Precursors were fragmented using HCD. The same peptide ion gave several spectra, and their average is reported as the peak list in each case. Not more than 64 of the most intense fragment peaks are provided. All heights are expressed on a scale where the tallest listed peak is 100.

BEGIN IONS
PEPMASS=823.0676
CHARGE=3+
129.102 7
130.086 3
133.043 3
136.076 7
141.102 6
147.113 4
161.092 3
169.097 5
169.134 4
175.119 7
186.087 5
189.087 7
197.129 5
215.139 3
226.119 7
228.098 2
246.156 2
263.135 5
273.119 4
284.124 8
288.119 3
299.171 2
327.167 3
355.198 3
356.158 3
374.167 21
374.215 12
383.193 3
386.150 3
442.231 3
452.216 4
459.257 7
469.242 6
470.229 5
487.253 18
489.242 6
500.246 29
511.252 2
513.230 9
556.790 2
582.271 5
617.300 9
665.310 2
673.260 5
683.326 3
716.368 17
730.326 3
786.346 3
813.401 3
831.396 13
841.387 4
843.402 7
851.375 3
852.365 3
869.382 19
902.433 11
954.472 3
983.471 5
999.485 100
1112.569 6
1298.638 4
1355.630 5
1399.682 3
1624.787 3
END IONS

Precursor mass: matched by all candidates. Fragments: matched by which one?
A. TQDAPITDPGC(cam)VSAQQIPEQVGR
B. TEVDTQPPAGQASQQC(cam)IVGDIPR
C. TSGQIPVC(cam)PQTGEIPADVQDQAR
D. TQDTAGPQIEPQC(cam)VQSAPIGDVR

C

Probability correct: 0.99
Annotated peaks: 175.119 (y1); 246.156 (y2); 374.215 (y3); 489.242 (y4); 617.300 (y5); 716.368 (y6); 831.396 (y7); 902.433 (y8); 999.485 (y9); 500.246 (y9++); 1112.569 (y10); 556.790 (y10++); 1298.638 (y12); 1399.682 (y13); 1624.787 (y15); 189.087 (b2); 374.167 (b4); 487.253 (b5); 843.402 (b8); 1355.630 (b13); 228.098 (b3-H2O); 356.158 (b4-H2O); 469.242 (b5-H2O); 470.229 (b5-NH3); 161.092 (a2); 459.257 (a5); 141.102 (PA-CO internal); 169.097 (PA internal); 169.134 (PV-CO internal); 186.087 (GQ internal); 197.129 (PV internal); 226.119 (PQ internal); 273.119 (SGQ internal); 284.124 (PAD internal); 288.119 (TGE internal); 299.171 (GQI internal); 327.167 (PQT internal); 383.193 (PADV internal); 386.150 (C(cam)PQ internal); 511.252 (PADVQ internal); 513.230 (PQTGE internal); 582.271 (PVC(cam)PQ internal); 683.326 (PVC(cam)PQT internal); 133.043 (C(cam) immonium)